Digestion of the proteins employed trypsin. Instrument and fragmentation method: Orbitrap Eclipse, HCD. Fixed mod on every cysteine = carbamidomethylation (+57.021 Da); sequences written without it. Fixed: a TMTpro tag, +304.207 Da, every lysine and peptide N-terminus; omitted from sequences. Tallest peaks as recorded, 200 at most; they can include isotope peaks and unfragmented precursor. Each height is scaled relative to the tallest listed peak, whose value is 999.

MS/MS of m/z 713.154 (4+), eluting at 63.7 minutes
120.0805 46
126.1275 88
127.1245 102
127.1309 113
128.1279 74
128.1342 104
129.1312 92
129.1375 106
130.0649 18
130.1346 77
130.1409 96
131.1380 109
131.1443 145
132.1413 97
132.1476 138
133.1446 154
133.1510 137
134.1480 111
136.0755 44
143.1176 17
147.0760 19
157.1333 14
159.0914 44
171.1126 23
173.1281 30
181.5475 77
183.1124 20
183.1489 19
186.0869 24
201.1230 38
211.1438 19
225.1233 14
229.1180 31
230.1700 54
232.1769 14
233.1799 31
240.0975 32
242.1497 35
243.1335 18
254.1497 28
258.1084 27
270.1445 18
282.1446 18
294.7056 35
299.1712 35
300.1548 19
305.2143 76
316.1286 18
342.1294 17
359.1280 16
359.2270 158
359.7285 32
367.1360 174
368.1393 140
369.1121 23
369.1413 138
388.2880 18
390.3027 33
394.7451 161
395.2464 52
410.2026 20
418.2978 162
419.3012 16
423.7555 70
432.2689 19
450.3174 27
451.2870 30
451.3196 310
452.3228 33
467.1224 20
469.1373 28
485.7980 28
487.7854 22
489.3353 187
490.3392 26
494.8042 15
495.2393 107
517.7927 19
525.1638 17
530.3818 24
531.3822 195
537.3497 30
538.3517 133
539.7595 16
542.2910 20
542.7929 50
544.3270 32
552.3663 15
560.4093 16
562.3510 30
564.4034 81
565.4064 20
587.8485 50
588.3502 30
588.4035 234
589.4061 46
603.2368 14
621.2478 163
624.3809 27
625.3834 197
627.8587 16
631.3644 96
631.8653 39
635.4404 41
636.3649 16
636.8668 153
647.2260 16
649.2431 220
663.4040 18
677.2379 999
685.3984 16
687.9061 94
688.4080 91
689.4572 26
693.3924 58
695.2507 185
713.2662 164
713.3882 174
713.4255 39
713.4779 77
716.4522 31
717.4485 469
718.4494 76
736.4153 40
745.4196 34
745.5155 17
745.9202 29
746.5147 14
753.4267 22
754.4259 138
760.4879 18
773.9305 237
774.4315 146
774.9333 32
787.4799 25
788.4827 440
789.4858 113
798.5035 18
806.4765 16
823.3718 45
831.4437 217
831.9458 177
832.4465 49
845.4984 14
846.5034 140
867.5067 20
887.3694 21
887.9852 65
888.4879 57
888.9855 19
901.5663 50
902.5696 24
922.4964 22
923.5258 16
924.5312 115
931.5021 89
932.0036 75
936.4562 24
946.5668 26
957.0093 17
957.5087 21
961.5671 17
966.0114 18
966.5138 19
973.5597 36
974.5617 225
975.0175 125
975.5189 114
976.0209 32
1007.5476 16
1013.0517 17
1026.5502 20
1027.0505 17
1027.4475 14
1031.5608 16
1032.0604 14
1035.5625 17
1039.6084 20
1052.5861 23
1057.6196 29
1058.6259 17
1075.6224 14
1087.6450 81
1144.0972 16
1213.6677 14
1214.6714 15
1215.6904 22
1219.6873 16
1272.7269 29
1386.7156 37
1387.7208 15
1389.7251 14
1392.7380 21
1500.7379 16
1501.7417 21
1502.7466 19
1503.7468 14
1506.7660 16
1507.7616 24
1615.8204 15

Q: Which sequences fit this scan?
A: LAVEALSSLDGDLSGRYYALK
Estimated confidence: 0.99
Other possibilities: -

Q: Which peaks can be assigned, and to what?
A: 717.4485 = b4; 788.4827 = b5; 451.3196 = y1; 773.9305 = y11++; 588.4035 = b3; 831.4437 = y12++; 489.3353 = b2; 831.9458 = y12++ iso1; 418.2978 = b1; 133.1446 = reporter ion; 774.4315 = y11++ iso1; 131.1443 = reporter ion; 132.1476 = reporter ion; 133.1510 = reporter ion; 975.0175 = y15++; 975.5189 = y15++ iso1; 127.1309 = reporter ion; 789.4858 = b5 iso1; 134.1480 = reporter ion; 131.1380 = reporter ion; 129.1375 = reporter ion; 128.1342 = reporter ion; 127.1245 = reporter ion; 132.1413 = reporter ion; 130.1409 = reporter ion; 631.3644 = y8++; 687.9061 = y9++; 129.1312 = reporter ion; 688.4080 = y9++ iso1; 931.5021 = y14++; 126.1275 = reporter ion; 564.4034 = y2; 130.1346 = reporter ion; 718.4494 = b4 iso1; 305.2143 = cleaved tag; 932.0036 = y14++ iso1; 128.1279 = reporter ion; 887.9852 = y13++; 888.4879 = y13++ iso1; 901.5663 = b6; 587.8485 = y7++; 832.4465 = y12++ iso2; 589.4061 = b3 iso1; 136.0755 = imm(Y); 635.4404 = y3; 736.4153 = y10-H2O++; 631.8653 = y8++ iso1; 745.4196 = y10++; 452.3228 = y1 iso1; 390.3027 = a1; 774.9333 = y11++ iso2; 976.0209 = y15++ iso2; 588.3502 = y7++ iso1; 745.9202 = y10++ iso1; 1057.6196 = b8-H2O; 490.3392 = b2 iso1; 902.5696 = b6 iso1; 922.4964 = y14-H2O++; 565.4064 = y2 iso1; 1026.5502 = b17++; 300.1548 = internal AVE; 966.5138 = y15-H2O++ iso1; 888.9855 = y13++ iso2; 760.4879 = a5; 282.1446 = internal AVE-H2O; 798.5035 = y4; 966.0114 = y15-H2O++; 1058.6259 = b8-H2O iso1; 961.5671 = y5; 1027.0505 = b17++ iso1; 419.3012 = b1 iso1; 560.4093 = a3; 1031.5608 = y16++; 1075.6224 = b8; 1032.0604 = y16++ iso1

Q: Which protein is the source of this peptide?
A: Creatine kinase B-type (Ckb, Q04447), residues 157 to 177.

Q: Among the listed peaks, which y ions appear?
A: y1, y2, y3, y4, y5, y7, y8, y9, y10, y11, y12, y13, y14, y15 and y16.

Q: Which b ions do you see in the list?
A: b1, b2, b3, b4, b5, b6, b8 and b17.